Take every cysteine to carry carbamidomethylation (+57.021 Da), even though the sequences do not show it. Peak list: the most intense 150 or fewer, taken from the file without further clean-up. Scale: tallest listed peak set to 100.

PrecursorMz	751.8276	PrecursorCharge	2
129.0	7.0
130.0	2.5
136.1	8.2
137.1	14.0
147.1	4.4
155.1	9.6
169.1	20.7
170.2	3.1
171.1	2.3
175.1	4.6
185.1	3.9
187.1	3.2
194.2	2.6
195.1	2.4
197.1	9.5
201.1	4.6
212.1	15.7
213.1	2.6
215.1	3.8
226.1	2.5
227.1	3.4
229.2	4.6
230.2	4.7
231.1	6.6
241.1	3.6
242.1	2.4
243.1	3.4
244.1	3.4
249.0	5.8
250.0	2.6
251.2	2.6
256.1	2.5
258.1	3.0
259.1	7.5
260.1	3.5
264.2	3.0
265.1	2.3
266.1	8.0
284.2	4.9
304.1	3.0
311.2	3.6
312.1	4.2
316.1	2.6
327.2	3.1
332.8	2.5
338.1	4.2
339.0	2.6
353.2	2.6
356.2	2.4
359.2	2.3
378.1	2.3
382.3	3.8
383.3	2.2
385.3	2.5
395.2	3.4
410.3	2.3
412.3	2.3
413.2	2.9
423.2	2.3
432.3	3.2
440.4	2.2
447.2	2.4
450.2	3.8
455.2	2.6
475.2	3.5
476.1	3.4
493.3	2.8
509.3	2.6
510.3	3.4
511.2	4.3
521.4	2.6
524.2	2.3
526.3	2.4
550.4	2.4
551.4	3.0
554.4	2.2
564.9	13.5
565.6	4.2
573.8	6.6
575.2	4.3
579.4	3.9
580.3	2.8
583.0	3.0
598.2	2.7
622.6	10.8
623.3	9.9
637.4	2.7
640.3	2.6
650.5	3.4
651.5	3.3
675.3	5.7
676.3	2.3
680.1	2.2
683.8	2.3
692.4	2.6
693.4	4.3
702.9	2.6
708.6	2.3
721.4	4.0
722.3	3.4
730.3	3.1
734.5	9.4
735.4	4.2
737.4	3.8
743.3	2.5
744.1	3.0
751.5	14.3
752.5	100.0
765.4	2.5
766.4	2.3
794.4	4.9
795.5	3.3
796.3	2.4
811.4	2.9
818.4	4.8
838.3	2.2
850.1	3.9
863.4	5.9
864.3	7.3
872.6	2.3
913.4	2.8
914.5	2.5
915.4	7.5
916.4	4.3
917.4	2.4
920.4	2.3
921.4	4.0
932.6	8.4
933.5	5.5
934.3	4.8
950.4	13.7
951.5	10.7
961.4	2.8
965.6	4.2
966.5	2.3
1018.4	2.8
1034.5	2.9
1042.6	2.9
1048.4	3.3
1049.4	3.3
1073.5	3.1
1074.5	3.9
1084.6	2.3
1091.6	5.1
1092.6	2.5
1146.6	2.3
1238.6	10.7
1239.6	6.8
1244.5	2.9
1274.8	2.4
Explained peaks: 155.1 (y1), 212.1 (y2), 311.2 (y3), 382.3 (y4), 511.2 (y5), 640.3 (y6), 737.4 (y7), 794.4 (y8), 961.4 (y9), 1048.4 (y10), 1244.5 (y12), 259.1 (b2), 356.2 (b3), 455.2 (b4), 137.1 (y1-18), 194.2 (y2-18), 950.4 (y10-98), 1146.6 (y12-98), 573.8 (y12-98(2+)), 241.1 (b2-18), 338.1 (b3-18), 524.2 (b5-18), 765.4 (b8-98), 231.1 (a2)
Assignment: EEPVSS(+79.97)GPEEAVGK(+8.01) (0.90); alternatively EEPVS(+79.97)SGPEEAVGK(+8.01) (0.10)
Same sequence; the site is what is uncertain.
Modifications: phosphorylation on S6 and a heavy SILAC label on K14
Theoretical neutral mass: 1501.6429 Da
Mass error: -1.5 ppm
Share of listed intensity explained: 17%
Bonds covered: 12 of 13
Organism: Homo sapiens
Neutral mass: 1501.641 Da

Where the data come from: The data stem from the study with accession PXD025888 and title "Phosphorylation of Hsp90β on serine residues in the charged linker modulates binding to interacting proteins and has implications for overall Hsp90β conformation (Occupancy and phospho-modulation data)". Sample origin: Homo sapiens. The instrument in this experiment was Orbitrap Fusion. Fragment masses are of low resolution, good to about 0.5 m/z.